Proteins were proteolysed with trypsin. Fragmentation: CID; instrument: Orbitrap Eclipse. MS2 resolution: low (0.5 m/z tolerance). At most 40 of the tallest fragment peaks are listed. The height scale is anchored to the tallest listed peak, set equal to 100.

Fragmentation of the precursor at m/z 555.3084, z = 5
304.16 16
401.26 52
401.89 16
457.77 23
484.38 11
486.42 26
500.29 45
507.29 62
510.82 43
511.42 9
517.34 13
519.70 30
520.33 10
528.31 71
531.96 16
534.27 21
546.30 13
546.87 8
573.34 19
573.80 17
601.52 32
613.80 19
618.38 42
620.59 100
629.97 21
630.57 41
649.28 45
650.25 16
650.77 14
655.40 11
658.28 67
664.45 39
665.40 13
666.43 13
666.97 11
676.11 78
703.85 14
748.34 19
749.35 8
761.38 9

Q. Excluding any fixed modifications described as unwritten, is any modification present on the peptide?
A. Yes. Modification list: a TMTpro tag on the N-terminus.

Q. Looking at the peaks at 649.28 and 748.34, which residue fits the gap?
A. The gap is 99.06, which matches valine (V), residue mass 99.07.

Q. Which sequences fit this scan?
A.
- [+304.2071]-IVFHLGPLAPRPDLGHVDTEER (confidence 99%)

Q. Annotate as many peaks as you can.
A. 304.16: y2 | 534.27: y4 | 649.28: y5 | 748.34: y6 | 528.31: y9++ | 601.52: y16+++ | 620.59: y17+++ | 658.28: y18+++ | 517.34: b2 | 664.45: b3 | 401.26: b4++ | 457.77: b5++ | 486.42: b6++ | 650.25: y5 isotope | 665.40: b3 isotope | 749.35: y6 isotope

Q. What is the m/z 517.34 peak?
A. The signal at m/z 517.34 is annotated b2: the first 2 residues (IV), charge 1+.